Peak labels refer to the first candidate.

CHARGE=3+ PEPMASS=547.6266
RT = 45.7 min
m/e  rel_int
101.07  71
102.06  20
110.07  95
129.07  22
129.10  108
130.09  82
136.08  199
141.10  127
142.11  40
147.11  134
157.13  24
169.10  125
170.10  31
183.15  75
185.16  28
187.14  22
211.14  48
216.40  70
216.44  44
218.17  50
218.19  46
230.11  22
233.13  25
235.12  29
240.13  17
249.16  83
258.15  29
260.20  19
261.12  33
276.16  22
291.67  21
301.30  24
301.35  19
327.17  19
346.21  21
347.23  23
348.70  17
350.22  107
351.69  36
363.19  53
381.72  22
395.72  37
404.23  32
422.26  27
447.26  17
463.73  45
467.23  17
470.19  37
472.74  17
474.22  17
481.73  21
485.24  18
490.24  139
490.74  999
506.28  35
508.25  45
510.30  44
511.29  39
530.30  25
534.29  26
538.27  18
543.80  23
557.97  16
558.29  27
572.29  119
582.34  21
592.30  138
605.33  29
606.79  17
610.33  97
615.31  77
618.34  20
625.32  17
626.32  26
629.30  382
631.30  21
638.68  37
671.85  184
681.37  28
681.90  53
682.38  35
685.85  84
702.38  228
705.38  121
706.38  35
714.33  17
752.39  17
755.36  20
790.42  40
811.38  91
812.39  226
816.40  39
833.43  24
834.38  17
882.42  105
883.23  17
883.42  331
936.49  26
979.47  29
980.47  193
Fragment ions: 147.11: y1, 276.16: y2, 363.19: y3, 592.30: y5, 705.38: y6, 833.43: y7, 350.22: b3, 447.26: b4, 610.33: b5, 936.49: b8, 129.10: y1-H2O, 130.09: y1-NH3, 258.15: y2-H2O, 474.22: y4-NH3, 816.40: y7-NH3, 790.42: b7-H2O, 395.72: b7-H2O++, 185.16: a2, 582.34: a5, 101.07: immonium Q, 102.06: immonium E, 110.07: immonium H, 136.08: immonium Y
Call: VLHPYPTQITQSEK
Estimated probability: 99%
Modifications: none | Precursor error: +0.6 ppm | Share of listed intensity explained: 22% | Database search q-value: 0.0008 | Taxon: Mus musculus | Measured neutral mass: 1639.858 Da | Residues the ladder does not order: V1-H3, P6-T7, T10-Q11

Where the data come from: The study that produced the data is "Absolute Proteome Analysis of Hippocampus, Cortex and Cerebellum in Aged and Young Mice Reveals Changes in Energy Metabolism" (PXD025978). The material is from Mus musculus. Sample details: strain: C57BL/10J; extract: SDS lysate, MED FASP LysC and trypsin digest. Peptides were generated by digestion with trypsin. Peptides were fragmented with HCD and the spectra were recorded on Q Exactive HF.